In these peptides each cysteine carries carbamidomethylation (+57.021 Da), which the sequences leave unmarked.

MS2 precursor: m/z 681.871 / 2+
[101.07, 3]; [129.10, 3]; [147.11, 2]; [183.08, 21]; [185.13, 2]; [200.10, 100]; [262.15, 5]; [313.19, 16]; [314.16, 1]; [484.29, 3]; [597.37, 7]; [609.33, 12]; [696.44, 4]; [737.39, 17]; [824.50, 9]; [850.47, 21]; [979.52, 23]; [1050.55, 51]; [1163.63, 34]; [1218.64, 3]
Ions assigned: 262.15 y2 +SR, 609.33 y5 +TFV, 737.39 y6 +Q, 850.47 y7 +L, 979.52 y8 +E, 1050.55 y9 +A, 1163.63 y10 +I, 200.10 b2 +AQ, 313.19 b3 +I, 183.08 b2-NH3, 185.13 internal IA, 101.07 immonium Q
Likeliest peptide: AQIAELQTFVSR
Estimated probability: 99%
Next best: none in contention
Intensity explained: 91% | Cleavages seen: 7 of 11 | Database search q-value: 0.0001 | Organism: Pseudomonas putida | Measured neutral mass: 1361.727 Da

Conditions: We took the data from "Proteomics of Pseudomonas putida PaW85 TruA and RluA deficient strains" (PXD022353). This sample is of Pseudomonas putida KT2440 origin. The sample: strain: PaW85 (KT2440 isogenic); material: whole cells; genotype: truA deletion; medium: M9 glucose + casamino acids; time: mid-log phase. For digestion, trypsin was used. Spectrometer: LTQ Orbitrap XL.